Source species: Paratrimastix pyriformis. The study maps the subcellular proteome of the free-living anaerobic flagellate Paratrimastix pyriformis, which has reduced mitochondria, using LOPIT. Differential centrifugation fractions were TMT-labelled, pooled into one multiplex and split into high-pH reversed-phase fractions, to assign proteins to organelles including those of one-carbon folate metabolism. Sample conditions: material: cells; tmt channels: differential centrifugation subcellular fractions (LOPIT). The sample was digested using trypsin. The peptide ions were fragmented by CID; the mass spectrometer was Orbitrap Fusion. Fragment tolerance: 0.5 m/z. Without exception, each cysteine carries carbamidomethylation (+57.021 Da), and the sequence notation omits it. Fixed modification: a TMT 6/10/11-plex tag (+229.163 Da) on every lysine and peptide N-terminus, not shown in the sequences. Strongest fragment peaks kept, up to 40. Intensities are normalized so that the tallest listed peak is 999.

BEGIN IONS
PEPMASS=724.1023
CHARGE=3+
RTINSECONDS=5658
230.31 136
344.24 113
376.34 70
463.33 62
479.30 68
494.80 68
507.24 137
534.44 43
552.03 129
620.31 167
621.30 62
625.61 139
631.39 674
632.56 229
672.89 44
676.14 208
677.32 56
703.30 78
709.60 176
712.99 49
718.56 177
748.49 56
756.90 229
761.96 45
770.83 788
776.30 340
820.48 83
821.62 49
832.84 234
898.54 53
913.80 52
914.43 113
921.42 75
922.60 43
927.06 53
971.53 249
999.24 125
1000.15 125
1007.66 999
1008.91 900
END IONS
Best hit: NYITVTFNKPASK
Est. probability: 99%
Formula: C92[13C]12H167N20[15N]3O26; Mass error: +3.9 ppm; Bonds covered: 11 of 12; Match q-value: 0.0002; Source protein: Ubiquitin carboxyl-terminal hydrolase 47 C-terminal domain-containing protein (PAPYR_2407, A0ABQ8UQB4); Position in protein: 93-105; Organism: Paratrimastix pyriformis; Order not shown by the fragments: T4-V5
Explained peaks:
ion	m/z
y1	376.34
y2	463.33
y3	534.44
y4	631.39
y5++	494.80
y6++	552.03
y7++	625.61
y8++	676.14
y10++	776.30
y11++	832.84
y12++	914.43
b1	344.24
b2	507.24
b3	620.31
b5	820.48
b6	921.42
b9++	770.83
y5-NH3	971.53
b4-H2O	703.30
a2	479.30
b3 iso1	621.30
y4 iso1	632.56
b5 iso1	821.62
b6 iso1	922.60